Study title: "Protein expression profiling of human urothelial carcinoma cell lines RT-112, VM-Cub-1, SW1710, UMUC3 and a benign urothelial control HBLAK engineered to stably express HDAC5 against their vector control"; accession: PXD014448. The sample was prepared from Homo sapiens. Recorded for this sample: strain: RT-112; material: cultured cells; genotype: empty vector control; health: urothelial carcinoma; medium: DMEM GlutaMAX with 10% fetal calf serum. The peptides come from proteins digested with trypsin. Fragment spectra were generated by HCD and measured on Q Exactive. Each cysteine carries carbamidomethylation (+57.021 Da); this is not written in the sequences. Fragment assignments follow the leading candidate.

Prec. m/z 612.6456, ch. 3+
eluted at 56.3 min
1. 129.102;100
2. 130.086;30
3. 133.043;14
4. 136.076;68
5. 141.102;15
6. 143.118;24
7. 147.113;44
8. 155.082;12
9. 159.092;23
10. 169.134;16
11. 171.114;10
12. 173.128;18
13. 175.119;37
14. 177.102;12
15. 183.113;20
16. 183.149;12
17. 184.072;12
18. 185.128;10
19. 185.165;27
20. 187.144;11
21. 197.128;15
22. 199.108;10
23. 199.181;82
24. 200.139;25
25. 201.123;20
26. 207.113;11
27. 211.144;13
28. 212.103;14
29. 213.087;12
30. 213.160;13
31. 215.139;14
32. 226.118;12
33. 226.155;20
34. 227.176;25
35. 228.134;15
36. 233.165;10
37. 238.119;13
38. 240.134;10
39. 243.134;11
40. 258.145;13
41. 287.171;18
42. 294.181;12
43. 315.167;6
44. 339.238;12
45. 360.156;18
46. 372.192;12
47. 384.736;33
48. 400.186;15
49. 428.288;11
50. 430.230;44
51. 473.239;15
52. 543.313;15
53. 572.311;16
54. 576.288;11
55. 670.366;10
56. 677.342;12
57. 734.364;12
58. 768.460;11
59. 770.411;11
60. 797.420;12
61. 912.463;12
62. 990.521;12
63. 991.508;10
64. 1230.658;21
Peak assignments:
| m/z | ion |
|---|---|
| 147.113 | y1 +K |
| 171.114 | y3^2 +PP |
| 315.167 | y6^2 +SNS |
| 211.144 | b2 +LP |
| 129.102 | y1-H2O |
| 130.086 | y1-NH3 |
| 226.155 | y2-H2O |
| 183.149 | a2 |
Ranked matches: {"LPAGNSVSPPSAESNSPPK": "possible"}
Neutral mass: 1834.915 Da